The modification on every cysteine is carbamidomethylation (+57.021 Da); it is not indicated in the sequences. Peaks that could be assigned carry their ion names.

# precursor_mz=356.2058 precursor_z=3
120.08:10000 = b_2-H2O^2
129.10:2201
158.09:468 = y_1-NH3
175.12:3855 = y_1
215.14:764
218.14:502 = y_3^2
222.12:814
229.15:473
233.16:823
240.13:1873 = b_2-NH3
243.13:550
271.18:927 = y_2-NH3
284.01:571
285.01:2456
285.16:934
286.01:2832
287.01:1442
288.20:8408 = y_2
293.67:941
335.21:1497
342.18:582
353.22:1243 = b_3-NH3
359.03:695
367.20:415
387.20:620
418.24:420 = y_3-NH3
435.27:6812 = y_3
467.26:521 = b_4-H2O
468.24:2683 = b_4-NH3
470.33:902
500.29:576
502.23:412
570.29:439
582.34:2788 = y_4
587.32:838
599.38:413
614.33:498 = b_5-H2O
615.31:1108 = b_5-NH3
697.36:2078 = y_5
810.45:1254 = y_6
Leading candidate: QKLDFFIR
Estimated confidence: high
Theoretical neutral mass: 1065.5971 Da
Species: Homo sapiens
Residues whose order the peaks leave open: Q1-K2

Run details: The sample analysed here came from Homo sapiens. Proteins were proteolysed with trypsin. For these spectra the fragmentation method was HCD.